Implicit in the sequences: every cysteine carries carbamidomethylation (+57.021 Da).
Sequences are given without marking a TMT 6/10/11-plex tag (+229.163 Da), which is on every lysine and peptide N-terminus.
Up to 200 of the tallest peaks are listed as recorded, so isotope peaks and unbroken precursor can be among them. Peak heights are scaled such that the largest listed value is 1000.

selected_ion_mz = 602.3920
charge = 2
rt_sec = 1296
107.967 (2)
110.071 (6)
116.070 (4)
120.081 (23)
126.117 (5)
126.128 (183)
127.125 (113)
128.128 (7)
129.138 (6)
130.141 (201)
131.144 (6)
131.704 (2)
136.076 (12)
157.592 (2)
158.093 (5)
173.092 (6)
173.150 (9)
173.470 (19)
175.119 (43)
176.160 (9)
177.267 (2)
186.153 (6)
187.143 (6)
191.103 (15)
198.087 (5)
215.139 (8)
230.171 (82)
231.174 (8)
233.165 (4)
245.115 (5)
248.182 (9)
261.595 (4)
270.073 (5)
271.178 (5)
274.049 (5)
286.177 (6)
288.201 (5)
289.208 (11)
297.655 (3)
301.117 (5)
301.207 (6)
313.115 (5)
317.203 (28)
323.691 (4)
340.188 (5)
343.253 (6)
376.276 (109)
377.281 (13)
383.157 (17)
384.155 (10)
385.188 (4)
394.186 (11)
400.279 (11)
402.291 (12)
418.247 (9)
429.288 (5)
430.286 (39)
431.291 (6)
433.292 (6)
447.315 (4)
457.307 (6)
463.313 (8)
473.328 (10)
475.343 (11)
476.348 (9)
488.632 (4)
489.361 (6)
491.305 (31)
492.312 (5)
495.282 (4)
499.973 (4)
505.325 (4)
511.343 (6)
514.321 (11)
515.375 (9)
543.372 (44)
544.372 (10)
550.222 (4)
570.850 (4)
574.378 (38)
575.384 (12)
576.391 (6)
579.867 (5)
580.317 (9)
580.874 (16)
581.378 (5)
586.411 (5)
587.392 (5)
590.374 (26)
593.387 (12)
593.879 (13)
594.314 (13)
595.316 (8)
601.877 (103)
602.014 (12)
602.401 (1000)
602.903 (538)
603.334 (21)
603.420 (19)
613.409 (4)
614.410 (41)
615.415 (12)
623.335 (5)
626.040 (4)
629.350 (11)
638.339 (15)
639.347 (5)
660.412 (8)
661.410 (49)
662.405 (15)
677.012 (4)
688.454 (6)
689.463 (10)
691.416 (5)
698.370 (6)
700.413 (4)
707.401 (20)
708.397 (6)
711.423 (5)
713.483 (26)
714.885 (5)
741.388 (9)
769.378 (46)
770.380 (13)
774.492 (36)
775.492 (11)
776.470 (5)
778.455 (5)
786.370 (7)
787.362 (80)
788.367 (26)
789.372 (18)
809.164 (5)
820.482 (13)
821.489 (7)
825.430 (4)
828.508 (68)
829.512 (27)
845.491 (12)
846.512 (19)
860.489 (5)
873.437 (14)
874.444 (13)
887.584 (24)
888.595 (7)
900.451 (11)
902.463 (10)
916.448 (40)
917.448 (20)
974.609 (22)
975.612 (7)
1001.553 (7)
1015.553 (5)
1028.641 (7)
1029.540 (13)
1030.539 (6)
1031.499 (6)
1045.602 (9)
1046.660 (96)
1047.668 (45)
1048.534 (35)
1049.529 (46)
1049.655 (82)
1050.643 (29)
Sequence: SLLAVDK, confident, 99%
Modifications: only the fixed ones
Theoretical neutral mass: 1202.7640 Da
Bond coverage: 6 of 6
Neutral mass: 1202.769 Da
Annotation:
* 126.117 = reporter
* 126.128 = reporter
* 127.125 = reporter
* 128.128 = reporter
* 129.138 = reporter
* 130.141 = reporter
* 131.144 = reporter
* 230.171 = tag ion
* 231.174 = tag ion 13C
* 289.208 = a1
* 317.203 = b1
* 376.276 = y1
* 377.281 = y1 13C
* 402.291 = a2
* 430.286 = b2
* 431.291 = b2 13C
* 491.305 = y2
* 492.312 = y2 13C
* 515.375 = a3
* 543.372 = b3
* 544.372 = b3 13C
* 586.411 = a4
* 590.374 = y3
* 593.387 = precursor-H2O 2+
* 593.879 = precursor-NH3 2+
* 614.410 = b4
* 615.415 = b4 13C
* 661.410 = y4
* 713.483 = b5
* 774.492 = y5
* 775.492 = y5 13C
* 828.508 = b6
* 829.512 = b6 13C
* 887.584 = y6
* 888.595 = y6 13C

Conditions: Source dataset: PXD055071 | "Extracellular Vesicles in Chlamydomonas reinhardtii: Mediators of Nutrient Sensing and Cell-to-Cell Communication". The sample originates from Chlamydomonas reinhardtii. The proteins underwent trypsin digestion. Fragmentation was carried out by HCD, with Orbitrap Fusion as the instrument.